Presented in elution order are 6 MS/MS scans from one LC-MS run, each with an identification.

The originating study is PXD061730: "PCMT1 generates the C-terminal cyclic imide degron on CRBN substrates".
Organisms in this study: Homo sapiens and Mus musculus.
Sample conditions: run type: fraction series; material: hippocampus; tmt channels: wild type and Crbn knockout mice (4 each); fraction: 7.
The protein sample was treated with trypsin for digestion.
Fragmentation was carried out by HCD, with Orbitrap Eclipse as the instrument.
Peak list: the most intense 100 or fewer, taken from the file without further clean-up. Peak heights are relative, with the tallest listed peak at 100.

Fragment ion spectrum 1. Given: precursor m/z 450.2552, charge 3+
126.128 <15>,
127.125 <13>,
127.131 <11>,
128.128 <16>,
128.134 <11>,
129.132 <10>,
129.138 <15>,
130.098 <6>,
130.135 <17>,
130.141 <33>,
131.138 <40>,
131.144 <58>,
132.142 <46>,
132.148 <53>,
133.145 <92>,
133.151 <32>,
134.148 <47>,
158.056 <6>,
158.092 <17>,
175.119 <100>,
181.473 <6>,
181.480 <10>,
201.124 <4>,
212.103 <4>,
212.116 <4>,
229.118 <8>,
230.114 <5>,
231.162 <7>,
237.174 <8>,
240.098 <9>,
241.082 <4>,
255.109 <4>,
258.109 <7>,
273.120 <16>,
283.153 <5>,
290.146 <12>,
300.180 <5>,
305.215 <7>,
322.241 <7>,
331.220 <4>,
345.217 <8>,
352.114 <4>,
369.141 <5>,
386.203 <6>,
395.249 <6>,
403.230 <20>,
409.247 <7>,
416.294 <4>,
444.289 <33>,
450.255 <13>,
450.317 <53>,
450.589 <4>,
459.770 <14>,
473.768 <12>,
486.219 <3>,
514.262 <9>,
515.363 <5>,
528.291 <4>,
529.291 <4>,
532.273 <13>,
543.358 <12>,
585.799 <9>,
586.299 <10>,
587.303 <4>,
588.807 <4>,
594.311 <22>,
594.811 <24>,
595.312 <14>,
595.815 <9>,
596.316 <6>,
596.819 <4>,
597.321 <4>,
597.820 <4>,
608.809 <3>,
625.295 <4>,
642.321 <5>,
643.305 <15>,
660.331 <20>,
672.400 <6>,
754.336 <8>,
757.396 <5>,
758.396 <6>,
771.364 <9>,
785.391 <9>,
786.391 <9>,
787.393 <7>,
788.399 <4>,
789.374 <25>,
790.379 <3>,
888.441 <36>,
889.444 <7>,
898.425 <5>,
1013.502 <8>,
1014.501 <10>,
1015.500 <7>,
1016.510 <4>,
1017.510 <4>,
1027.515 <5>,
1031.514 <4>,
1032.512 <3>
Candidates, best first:
- (tmtpro)-RVEQELDR: 99%
Modified residues: a TMTpro tag on the N-terminus
Error: +0.5 ppm
Peak assignments:
* 175.12 = y1
* 290.15 = y2
* 403.23 = y3
* 532.27 = y4
* 660.33 = y5
* 789.37 = y6
* 888.44 = y7
* 231.16 = b1 2+
* 345.22 = b3 2+
* 409.25 = b4 2+
* 473.77 = b5 2+
* 158.09 = y1-NH3
* 273.12 = y2-NH3
* 386.20 = y3-NH3
* 514.26 = y4-H2O
* 642.32 = y5-H2O
* 643.31 = y5-NH3
* 771.36 = y6-H2O
* 543.36 = b2-NH3
* 672.40 = b3-NH3
* 450.26 = p 3+
* 201.12 = VE-CO internal
* 229.12 = VE internal
* 230.11 = EQ-CO internal
* 240.10 = EQ-H2O internal
* 258.11 = EQ internal
* 486.22 = VEQE internal
* 305.22 = tag ion
* 126.13 = reporter ion
* 127.13 = reporter ion
* 127.13 = reporter ion
* 128.13 = reporter ion
* 128.13 = reporter ion
* 129.13 = reporter ion
* 129.14 = reporter ion
* 130.14 = reporter ion
* 130.14 = reporter ion
* 131.14 = reporter ion
* 131.14 = reporter ion
* 132.14 = reporter ion
* 132.15 = reporter ion
* 133.15 = reporter ion
* 133.15 = reporter ion
* 134.15 = reporter ion
* 450.59 = p 3+ iso1
* 790.38 = y6 iso1
* 889.44 = y7 iso1

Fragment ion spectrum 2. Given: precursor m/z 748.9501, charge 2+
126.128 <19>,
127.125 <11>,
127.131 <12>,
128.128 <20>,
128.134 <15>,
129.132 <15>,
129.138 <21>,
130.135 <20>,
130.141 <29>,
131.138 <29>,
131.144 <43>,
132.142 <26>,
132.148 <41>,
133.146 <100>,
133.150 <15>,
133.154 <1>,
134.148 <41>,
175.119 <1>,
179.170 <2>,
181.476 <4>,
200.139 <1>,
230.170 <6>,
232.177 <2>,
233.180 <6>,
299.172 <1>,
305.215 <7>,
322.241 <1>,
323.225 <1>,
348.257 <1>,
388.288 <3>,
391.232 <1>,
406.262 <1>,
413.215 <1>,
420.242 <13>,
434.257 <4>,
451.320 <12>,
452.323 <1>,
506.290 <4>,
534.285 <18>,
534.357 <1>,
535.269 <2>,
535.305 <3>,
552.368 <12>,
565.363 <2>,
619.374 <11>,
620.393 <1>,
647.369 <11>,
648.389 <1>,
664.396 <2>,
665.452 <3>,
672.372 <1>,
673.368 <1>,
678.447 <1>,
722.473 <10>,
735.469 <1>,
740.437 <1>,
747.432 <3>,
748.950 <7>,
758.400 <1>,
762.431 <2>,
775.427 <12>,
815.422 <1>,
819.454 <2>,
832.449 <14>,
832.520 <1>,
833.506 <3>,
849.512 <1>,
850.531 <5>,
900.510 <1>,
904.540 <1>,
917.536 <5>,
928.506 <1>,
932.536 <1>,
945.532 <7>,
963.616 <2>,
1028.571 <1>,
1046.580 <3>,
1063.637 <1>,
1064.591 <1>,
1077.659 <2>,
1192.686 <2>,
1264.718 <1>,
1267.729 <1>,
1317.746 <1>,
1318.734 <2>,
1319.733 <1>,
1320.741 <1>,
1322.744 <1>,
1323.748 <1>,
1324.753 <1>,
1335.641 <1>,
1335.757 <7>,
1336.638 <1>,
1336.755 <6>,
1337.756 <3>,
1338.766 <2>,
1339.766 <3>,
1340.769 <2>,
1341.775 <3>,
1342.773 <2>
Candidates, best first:
- (tmtpro)-DNIQGITK(tmtpro): 90%
Modified residues: a TMTpro tag on the N-terminus and a TMTpro tag on K8
Error: +0.1 ppm
Peak assignments:
* 451.32 = y1
* 552.37 = y2
* 665.45 = y3
* 722.47 = y4
* 850.53 = y5
* 963.62 = y6
* 1077.66 = y7
* 420.24 = b1
* 534.29 = b2
* 647.37 = b3
* 775.43 = b4
* 832.45 = b5
* 945.53 = b6
* 1046.58 = b7
* 534.36 = y2-H2O
* 832.52 = y5-H2O
* 833.51 = y5-NH3
* 758.40 = b4-NH3
* 815.42 = b5-NH3
* 928.51 = b6-NH3
* 1028.57 = b7-H2O
* 506.29 = a2
* 619.37 = a3
* 747.43 = a4
* 917.54 = a6
* 740.44 = p-NH3 2+
* 748.95 = p 2+
* 299.17 = IQG internal
* 413.22 = NIQG internal
* 305.22 = tag ion
* 126.13 = reporter ion
* 127.13 = reporter ion
* 127.13 = reporter ion
* 128.13 = reporter ion
* 128.13 = reporter ion
* 129.13 = reporter ion
* 129.14 = reporter ion
* 130.14 = reporter ion
* 130.14 = reporter ion
* 131.14 = reporter ion
* 131.14 = reporter ion
* 132.14 = reporter ion
* 132.15 = reporter ion
* 133.15 = reporter ion
* 133.15 = reporter ion
* 133.15 = reporter ion
* 134.15 = reporter ion
* 452.32 = y1 iso1

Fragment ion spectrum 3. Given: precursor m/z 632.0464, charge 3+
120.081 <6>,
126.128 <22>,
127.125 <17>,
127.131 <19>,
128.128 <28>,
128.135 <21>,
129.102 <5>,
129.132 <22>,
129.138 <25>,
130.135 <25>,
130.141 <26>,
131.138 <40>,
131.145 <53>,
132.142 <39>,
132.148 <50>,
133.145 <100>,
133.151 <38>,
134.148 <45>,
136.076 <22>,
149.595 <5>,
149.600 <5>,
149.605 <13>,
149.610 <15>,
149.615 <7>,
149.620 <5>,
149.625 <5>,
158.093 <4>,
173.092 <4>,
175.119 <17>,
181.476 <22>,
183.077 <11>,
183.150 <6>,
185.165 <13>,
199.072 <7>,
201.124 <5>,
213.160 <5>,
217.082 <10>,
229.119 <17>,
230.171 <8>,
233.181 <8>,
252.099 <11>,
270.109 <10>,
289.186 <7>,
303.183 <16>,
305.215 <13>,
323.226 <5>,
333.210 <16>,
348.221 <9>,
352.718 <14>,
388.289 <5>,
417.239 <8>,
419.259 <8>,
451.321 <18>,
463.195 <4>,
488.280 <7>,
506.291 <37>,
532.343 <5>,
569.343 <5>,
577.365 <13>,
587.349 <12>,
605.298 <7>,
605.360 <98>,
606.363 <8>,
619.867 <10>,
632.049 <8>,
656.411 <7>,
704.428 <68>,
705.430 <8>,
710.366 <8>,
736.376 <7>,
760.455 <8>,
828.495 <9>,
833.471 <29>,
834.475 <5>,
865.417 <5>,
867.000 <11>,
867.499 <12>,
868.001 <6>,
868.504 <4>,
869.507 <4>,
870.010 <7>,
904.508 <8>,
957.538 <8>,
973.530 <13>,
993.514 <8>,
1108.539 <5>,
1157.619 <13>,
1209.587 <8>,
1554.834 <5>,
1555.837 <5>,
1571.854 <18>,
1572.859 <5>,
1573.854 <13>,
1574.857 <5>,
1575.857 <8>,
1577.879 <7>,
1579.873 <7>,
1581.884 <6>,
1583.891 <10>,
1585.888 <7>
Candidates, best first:
- (tmtpro)-K(tmtpro)AEEATPVTALR: 90%
Modified residues: a TMTpro tag on the N-terminus and a TMTpro tag on K1
Error: -0.4 ppm
Peak assignments:
* 175.12 = y1
* 656.41 = y6
* 828.50 = y8
* 957.54 = y9
* 1157.62 = y11
* 569.34 = b5 2+
* 619.87 = b6 2+
* 158.09 = y1-NH3
* 632.05 = p 3+
* 305.22 = tag ion
* 126.13 = reporter ion
* 127.13 = reporter ion
* 127.13 = reporter ion
* 128.13 = reporter ion
* 128.14 = reporter ion
* 129.13 = reporter ion
* 129.14 = reporter ion
* 130.14 = reporter ion
* 130.14 = reporter ion
* 131.14 = reporter ion
* 131.15 = reporter ion
* 132.14 = reporter ion
* 132.15 = reporter ion
* 133.15 = reporter ion
* 133.15 = reporter ion
* 134.15 = reporter ion

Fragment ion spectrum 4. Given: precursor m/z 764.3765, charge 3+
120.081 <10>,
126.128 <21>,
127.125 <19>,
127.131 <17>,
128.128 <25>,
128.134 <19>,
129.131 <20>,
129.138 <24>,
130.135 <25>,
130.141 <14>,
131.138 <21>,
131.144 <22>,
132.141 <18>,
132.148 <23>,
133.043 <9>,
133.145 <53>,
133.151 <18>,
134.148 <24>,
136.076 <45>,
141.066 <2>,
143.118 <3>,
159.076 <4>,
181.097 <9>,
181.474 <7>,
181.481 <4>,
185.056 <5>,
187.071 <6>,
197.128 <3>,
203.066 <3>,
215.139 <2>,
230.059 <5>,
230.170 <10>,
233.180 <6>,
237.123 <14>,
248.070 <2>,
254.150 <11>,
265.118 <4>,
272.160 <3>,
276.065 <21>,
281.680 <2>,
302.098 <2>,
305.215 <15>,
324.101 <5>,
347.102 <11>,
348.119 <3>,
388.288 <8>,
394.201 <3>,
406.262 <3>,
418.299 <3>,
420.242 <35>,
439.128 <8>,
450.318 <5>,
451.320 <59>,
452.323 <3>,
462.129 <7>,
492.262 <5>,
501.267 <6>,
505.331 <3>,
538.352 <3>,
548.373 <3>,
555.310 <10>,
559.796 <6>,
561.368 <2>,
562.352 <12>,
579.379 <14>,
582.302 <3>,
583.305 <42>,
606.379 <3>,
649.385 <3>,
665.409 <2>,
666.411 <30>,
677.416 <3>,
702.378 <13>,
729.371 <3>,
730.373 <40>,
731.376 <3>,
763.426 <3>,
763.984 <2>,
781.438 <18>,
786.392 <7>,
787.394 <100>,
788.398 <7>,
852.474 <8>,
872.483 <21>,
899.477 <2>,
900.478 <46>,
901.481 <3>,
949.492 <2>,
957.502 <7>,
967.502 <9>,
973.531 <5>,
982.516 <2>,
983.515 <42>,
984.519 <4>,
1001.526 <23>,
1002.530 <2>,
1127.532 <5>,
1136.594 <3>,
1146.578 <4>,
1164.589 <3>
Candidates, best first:
- (tmtpro)-DYFGLTYC(cam)DADSQK(tmtpro): 99%
Modified residues: a TMTpro tag on the N-terminus, carbamidomethylation on C8 and a TMTpro tag on K14
Error: +0.2 ppm
Peak assignments:
* 451.32 = y1
* 579.38 = y2
* 666.41 = y3
* 781.44 = y4
* 852.47 = y5
* 967.50 = y6
* 1127.53 = y7
* 420.24 = b1
* 583.31 = b2
* 730.37 = b3
* 787.39 = b4
* 900.48 = b5
* 1001.53 = b6
* 1164.59 = b7
* 561.37 = y2-H2O
* 562.35 = y2-NH3
* 281.68 = y2-NH3 2+
* 649.39 = y3-NH3
* 763.43 = y4-H2O
* 949.49 = y6-H2O
* 983.52 = b6-H2O
* 1146.58 = b7-H2O
* 555.31 = a2
* 702.38 = a3
* 872.48 = a5
* 973.53 = a6
* 1136.59 = a7
* 159.08 = DA-CO internal
* 185.06 = DS-H2O internal
* 187.07 = DA internal
* 197.13 = LT-H2O internal
* 203.07 = DS internal
* 215.14 = LT internal
* 237.12 = TY-CO internal
* 248.07 = C(cam)D-CO internal
* 254.15 = GLT-H2O internal
* 265.12 = TY internal
* 272.16 = GLT internal
* 276.07 = C(cam)D internal
* 302.10 = DAD internal
* 324.10 = YC(cam) internal
* 347.10 = C(cam)DA internal
* 439.13 = YC(cam)D internal
* 462.13 = C(cam)DAD internal
* 120.08 = imm(F)
* 133.04 = imm(C(cam))
* 136.08 = imm(Y)
* 305.22 = tag ion
* 126.13 = reporter ion
* 127.13 = reporter ion
* 127.13 = reporter ion
* 128.13 = reporter ion
* 128.13 = reporter ion
* 129.13 = reporter ion
* 129.14 = reporter ion
* 130.14 = reporter ion
* 130.14 = reporter ion
* 131.14 = reporter ion
* 131.14 = reporter ion
* 132.14 = reporter ion
* 132.15 = reporter ion
* 133.15 = reporter ion
* 133.15 = reporter ion
* 134.15 = reporter ion
* 452.32 = y1 iso1
* 731.38 = b3 iso1
* 788.40 = b4 iso1
* 901.48 = b5 iso1
* 984.52 = b6-H2O iso1
* 1002.53 = b6 iso1

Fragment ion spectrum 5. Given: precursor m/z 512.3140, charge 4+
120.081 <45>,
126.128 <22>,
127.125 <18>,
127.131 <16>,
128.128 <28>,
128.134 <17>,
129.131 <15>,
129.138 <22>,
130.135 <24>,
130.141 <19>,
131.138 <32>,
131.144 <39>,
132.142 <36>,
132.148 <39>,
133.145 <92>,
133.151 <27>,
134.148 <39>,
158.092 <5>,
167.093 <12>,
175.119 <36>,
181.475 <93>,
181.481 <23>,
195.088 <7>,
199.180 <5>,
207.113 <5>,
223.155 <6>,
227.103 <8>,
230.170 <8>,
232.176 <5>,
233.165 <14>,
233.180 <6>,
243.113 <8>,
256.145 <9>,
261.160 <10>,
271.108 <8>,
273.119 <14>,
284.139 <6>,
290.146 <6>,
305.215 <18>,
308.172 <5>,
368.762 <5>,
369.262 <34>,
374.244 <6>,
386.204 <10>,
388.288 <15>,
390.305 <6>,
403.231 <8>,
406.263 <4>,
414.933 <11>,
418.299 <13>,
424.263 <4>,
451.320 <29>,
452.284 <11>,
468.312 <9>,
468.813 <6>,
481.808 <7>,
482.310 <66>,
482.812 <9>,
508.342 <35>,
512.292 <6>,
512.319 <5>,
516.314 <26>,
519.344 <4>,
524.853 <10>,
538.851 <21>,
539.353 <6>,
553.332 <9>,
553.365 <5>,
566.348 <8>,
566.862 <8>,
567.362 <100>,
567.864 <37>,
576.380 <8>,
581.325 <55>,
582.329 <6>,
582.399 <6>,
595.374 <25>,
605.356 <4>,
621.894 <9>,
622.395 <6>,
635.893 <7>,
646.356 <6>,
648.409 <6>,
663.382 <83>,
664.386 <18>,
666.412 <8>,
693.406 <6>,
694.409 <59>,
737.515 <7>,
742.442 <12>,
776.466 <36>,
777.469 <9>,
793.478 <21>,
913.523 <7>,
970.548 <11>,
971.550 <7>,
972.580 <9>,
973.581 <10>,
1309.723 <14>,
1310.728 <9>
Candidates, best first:
- (tmtpro)-K(tmtpro)PEIGHIFLLDR: 99%
Modified residues: a TMTpro tag on the N-terminus and a TMTpro tag on K1
Error: -0.7 ppm
Peak assignments:
* 175.12 = y1
* 290.15 = y2
* 403.23 = y3
* 516.31 = y4
* 663.38 = y5
* 776.47 = y6
* 913.52 = y7
* 970.55 = y8
* 1309.72 = y11
* 737.52 = b1
* 369.26 = b1 2+
* 482.31 = b3 2+
* 538.85 = b4 2+
* 567.36 = b5 2+
* 635.89 = b6 2+
* 424.26 = b6 3+
* 158.09 = y1-NH3
* 273.12 = y2-NH3
* 386.20 = y3-NH3
* 646.36 = y5-NH3
* 167.09 = GH-CO internal
* 195.09 = GH internal
* 227.10 = PE internal
* 233.17 = IF-CO internal
* 261.16 = IF internal
* 308.17 = IGH internal
* 374.24 = IFL internal
* 120.08 = imm(F)
* 305.22 = tag ion
* 126.13 = reporter ion
* 127.13 = reporter ion
* 127.13 = reporter ion
* 128.13 = reporter ion
* 128.13 = reporter ion
* 129.13 = reporter ion
* 129.14 = reporter ion
* 130.14 = reporter ion
* 130.14 = reporter ion
* 131.14 = reporter ion
* 131.14 = reporter ion
* 132.14 = reporter ion
* 132.15 = reporter ion
* 133.15 = reporter ion
* 133.15 = reporter ion
* 134.15 = reporter ion
* 482.81 = b3 2+ iso1
* 539.35 = b4 2+ iso1
* 567.86 = b5 2+ iso1
* 664.39 = y5 iso1
* 777.47 = y6 iso1
* 971.55 = y8 iso1
* 1310.73 = y11 iso1

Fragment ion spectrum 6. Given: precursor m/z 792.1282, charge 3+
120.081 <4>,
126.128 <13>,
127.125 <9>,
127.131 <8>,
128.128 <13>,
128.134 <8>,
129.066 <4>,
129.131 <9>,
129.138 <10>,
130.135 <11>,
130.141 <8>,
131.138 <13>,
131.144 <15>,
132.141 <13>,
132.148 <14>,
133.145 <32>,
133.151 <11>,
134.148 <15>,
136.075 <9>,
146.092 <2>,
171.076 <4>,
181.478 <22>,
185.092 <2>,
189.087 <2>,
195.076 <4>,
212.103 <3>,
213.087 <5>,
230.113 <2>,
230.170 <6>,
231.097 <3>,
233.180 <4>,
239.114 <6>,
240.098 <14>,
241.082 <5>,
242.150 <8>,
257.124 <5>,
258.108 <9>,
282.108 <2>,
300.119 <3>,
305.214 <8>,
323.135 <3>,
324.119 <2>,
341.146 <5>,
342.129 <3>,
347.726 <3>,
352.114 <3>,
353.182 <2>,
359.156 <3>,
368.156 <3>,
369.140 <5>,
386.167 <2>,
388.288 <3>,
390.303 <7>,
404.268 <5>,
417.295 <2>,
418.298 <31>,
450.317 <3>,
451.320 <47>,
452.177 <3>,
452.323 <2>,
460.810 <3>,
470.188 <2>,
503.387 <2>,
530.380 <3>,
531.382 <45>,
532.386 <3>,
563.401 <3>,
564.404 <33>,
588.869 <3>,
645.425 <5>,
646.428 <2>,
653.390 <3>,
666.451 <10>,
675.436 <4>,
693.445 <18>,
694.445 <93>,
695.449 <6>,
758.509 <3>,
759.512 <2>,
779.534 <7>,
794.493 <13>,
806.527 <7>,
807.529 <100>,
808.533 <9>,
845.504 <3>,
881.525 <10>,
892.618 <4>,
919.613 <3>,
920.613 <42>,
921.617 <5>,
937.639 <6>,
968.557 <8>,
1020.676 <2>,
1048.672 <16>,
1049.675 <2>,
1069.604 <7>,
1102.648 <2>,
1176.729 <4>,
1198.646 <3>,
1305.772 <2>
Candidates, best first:
- (tmtpro)-LLYLLQQETSSTELK(tmtpro): 99%
Modified residues: a TMTpro tag on the N-terminus and a TMTpro tag on K15
Error: -1.0 ppm
Peak assignments:
* 451.32 = y1
* 564.40 = y2
* 693.45 = y3
* 794.49 = y4
* 881.53 = y5
* 968.56 = y6
* 1069.60 = y7
* 1198.65 = y8
* 418.30 = b1
* 531.38 = b2
* 694.45 = b3
* 807.53 = b4
* 920.61 = b5
* 1048.67 = b6
* 1176.73 = b7
* 1305.77 = b8
* 675.44 = y3-H2O
* 390.30 = a1
* 503.39 = a2
* 666.45 = a3
* 779.53 = a4
* 892.62 = a5
* 1020.68 = a6
* 171.08 = TS-H2O internal
* 189.09 = TS internal
* 213.09 = ET-H2O internal
* 230.11 = QE-CO internal
* 231.10 = ET internal
* 240.10 = QE-H2O internal
* 242.15 = LQ internal
* 257.12 = QQ internal
* 258.11 = QE internal
* 341.15 = QET-H2O internal
* 359.16 = QET internal
* 368.16 = QQE-H2O internal
* 386.17 = QQE internal
* 136.08 = imm(Y)
* 305.21 = tag ion
* 126.13 = reporter ion
* 127.13 = reporter ion
* 127.13 = reporter ion
* 128.13 = reporter ion
* 128.13 = reporter ion
* 129.13 = reporter ion
* 129.14 = reporter ion
* 130.14 = reporter ion
* 130.14 = reporter ion
* 131.14 = reporter ion
* 131.14 = reporter ion
* 132.14 = reporter ion
* 132.15 = reporter ion
* 133.15 = reporter ion
* 133.15 = reporter ion
* 134.15 = reporter ion
* 452.32 = y1 iso1
* 532.39 = b2 iso1
* 695.45 = b3 iso1
* 808.53 = b4 iso1
* 921.62 = b5 iso1
* 1049.68 = b6 iso1